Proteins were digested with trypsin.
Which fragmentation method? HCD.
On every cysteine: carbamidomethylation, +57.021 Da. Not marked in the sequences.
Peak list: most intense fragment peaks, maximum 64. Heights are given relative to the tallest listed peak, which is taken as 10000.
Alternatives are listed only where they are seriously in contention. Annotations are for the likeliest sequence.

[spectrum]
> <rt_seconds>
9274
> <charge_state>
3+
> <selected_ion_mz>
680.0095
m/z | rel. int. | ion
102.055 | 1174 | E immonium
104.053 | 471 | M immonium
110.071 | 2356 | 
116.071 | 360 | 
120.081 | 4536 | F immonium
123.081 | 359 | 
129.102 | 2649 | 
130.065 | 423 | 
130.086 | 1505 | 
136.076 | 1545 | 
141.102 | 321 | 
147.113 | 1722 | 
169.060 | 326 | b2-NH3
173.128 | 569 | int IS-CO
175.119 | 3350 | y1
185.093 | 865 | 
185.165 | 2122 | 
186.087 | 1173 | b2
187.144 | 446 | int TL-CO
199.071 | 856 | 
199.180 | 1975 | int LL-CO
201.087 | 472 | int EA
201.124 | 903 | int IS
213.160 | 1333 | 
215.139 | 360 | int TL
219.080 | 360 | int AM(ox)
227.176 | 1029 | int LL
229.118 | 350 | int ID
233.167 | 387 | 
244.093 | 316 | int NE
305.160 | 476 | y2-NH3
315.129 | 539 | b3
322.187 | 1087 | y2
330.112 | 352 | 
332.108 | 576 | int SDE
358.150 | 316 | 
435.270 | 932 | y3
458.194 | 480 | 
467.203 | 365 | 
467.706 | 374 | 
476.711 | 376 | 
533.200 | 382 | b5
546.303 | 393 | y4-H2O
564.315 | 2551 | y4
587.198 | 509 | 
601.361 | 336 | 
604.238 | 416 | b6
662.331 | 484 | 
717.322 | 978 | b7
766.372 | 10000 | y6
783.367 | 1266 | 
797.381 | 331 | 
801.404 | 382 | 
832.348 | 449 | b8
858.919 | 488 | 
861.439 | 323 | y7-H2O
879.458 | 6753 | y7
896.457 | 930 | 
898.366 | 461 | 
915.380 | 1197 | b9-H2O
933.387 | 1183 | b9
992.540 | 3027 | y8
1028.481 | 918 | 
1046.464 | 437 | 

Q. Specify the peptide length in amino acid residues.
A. Peptide length = 18 residues.

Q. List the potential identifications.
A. ANEAM(ox)AIDTLLISDELFR - 99%

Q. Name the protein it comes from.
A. Protein pelota homolog (PELO, Q9BRX2), residues 302 to 319.